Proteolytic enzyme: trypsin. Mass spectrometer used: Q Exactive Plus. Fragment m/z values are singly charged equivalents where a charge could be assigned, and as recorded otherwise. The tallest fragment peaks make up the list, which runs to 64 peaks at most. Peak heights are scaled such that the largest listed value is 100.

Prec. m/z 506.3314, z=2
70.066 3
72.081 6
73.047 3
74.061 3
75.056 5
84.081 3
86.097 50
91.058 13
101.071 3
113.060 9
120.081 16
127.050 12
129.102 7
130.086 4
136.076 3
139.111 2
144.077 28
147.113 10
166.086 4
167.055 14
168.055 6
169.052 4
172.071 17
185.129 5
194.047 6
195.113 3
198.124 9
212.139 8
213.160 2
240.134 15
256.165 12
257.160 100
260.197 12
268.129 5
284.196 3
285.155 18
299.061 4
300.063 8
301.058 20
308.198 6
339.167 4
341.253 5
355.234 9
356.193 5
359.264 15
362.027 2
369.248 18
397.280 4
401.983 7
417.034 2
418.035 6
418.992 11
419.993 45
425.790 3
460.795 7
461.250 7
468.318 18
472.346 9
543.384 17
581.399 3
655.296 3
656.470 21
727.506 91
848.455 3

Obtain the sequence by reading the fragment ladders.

Neutral mass 1010.648 Da (precursor m/z 506.3314, 2+).

y series from the C-terminal end, starting value H2O + H+ (19.018):
y1 147.113: +128.095 = K
y2 260.197: +113.084 = L/I
y3 359.264: +99.067 = V
y4 472.346: +113.082 = L/I
y5 543.384: +71.038 = A
y6 656.470: +113.086 = L/I
y7 727.506: +71.036 = A
Step from the final y ion to the whole peptide (MH+): 284.15 = possibly Q + R

b-ion series, N-terminus onward, starting at 1.007 (a proton):
b1 172.071: +171.064 = N with the terminal +57.02
b2 285.155: +113.084 = L/I
b3 356.193: +71.038 = A

The assignment is (cam)-NIALAIVLK, and calculation gives its mass as 1010.649 Da. Telling L from I takes more than these masses.

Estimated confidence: fairly high
Labelled peaks: 72.081 (immonium V) | 84.081 (immonium K-17) | 86.097 (immonium L/I) | 129.102 (y_1-18) | 130.086 (y_1-17) | 144.077 (a_1) | 147.113 (y_1) | 172.071 (b_1) | 185.129 (int IA) | 213.160 (int IV) | 256.165 (int ALA) | 257.160 (a_2) | 260.197 (y_2) | 268.129 (b_2-17) | 284.196 (int AIV) | 285.155 (b_2) | 339.167 (b_3-17) | 341.253 (y_3-18) | 356.193 (b_3) | 359.264 (y_3) | 369.248 (int IALA) | 397.280 (int LAIV) | 472.346 (y_4) | 543.384 (y_5) | 656.470 (y_6) | 727.506 (y_7)